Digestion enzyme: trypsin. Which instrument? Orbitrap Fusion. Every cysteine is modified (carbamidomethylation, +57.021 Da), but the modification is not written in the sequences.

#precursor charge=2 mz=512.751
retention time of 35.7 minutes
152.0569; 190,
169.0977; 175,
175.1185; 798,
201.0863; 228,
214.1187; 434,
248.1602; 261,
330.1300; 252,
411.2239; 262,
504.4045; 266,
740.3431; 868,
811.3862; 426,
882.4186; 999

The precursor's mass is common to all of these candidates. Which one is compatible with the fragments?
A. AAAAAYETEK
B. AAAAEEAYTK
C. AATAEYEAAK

B = AAAAEEAYTK. Matches among the b and y ions: 4 for A, 6 for B and 1 for C.

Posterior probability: 99%
Peak assignments:
y8	882.4186
y6	740.3431
b3	214.1187
y7	811.3862
y3	411.2239
y2	248.1602
AEE internal	330.1300
AE internal	201.0863